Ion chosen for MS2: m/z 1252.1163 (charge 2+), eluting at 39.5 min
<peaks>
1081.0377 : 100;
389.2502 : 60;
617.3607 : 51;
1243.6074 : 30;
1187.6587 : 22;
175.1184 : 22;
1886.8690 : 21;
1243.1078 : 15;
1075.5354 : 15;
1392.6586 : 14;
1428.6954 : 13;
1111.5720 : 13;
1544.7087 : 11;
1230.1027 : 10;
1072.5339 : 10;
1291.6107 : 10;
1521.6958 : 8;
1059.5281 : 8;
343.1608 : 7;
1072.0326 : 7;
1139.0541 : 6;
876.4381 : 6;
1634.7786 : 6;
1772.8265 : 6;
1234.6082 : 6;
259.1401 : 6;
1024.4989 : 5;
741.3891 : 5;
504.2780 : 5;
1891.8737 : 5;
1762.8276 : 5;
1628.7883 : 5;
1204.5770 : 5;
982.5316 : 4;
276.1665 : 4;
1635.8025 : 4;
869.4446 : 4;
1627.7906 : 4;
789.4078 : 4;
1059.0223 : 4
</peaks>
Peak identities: 175.1184 -> y_1 +R; 276.1665 -> y_2 +T; 389.2502 -> y_3 +L; 504.2780 -> y_4 +D; 617.3607 -> y_5 +I; 789.4078 -> y_7 +GD; 876.4381 -> y_8 +S; 1075.5354 -> y_10 +AQ; 1204.5770 -> y_11 +E; 1291.6107 -> y_12 +S; 1392.6586 -> y_13 +T; 1521.6958 -> y_14 +E; 1634.7786 -> y_15 +L; 1762.8276 -> y_16 +Q; 1891.8737 -> y_17 +E; 1024.4989 -> y_18++ +R; 1081.0377 -> y_19++ +L; 343.1608 -> b_3 +IND; 741.3891 -> b_6 +LRE; 869.4446 -> b_7 +Q; 982.5316 -> b_8 +L; 1111.5720 -> b_9 +E; 1428.6954 -> b_12 +TSE; 1627.7906 -> b_14 +AQ; 1886.8690 -> b_17 +SGD; 259.1401 -> y_2-NH3; 1072.0326 -> y_19-H2O++; 1072.5339 -> y_19-NH3++; 1243.1078 -> p-H2O++; 1243.6074 -> p-NH3++; 1628.7883 -> b_14 M+1
Interpretation: INDLREQLETSEAQSGDIDLTR (99%)
Molecular formula: C102H171N31O42; Precursor error: -0.7 ppm; Bonds covered: 17 of 21; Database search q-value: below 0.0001; Source protein: Phenylalanine--tRNA ligase alpha subunit (pheS, A0A0T7AQ29); Position in protein: 71-92; Organism: Prevotella intermedia; Measured neutral mass: 2502.218 Da; Residues whose order the peaks leave open: I1-D3, A13-Q14, G16-D17

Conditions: This sample is of Prevotella intermedia ATCC 25611 = DSM 20706 origin. The sample: strain: ATCC 25611; medium: brain-heart infusion and tryptic soy broth with hemin, vitamin K and cysteine; time: 24 h growth. Cleavage enzyme: trypsin. MS used: Orbitrap Fusion Lumos.